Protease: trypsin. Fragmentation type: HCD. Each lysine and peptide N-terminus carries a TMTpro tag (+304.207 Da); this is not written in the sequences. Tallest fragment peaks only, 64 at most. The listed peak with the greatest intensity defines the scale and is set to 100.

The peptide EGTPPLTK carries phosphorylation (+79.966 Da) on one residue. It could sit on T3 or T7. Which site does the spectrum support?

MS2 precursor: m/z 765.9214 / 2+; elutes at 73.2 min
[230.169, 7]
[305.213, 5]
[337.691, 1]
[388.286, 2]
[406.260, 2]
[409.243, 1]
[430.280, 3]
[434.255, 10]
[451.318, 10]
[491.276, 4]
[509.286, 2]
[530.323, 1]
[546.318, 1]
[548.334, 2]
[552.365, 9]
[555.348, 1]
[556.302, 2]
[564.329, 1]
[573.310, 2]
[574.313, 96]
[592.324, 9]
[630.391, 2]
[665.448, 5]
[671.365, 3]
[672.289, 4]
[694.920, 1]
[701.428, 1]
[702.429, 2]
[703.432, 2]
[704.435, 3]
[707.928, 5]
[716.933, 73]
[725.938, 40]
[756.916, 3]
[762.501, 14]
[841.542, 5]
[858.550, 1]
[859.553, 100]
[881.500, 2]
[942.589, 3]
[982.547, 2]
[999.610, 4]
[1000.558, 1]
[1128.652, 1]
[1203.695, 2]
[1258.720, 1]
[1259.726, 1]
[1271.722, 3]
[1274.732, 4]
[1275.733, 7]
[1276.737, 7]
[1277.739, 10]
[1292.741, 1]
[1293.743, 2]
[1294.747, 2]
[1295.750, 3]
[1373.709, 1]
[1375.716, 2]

The modification is located at T3, i.e. EGT[Phospho]PPLTK. Placement on T3 fits y(2) at 552.365, y(4) at 762.501 and y(5) at 859.553; placement on T7 does not.

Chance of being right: 0.99
Assignments: 305.21 [cleaved tag]; 406.26 [a(1)]; 409.24 [internal PPLT]; 430.28 [y(5)++]; 434.26 [b(1)]; 451.32 [y(1)]; 491.28 [b(2)]; 552.37 [y(2)]; 574.31 [b(3)-H3PO4]; 665.45 [y(3)]; 671.37 [b(4)-H3PO4]; 672.29 [b(3)]; 716.93 [precursor-H3PO4++]; 756.92 [precursor-H2O++]; 762.50 [y(4)]; 841.54 [y(5)-H2O]; 859.55 [y(5)]; 881.50 [b(6)-H3PO4]; 942.59 [y(6)-H3PO4]; 982.55 [b(7)-H3PO4]; 999.61 [y(7)-H3PO4]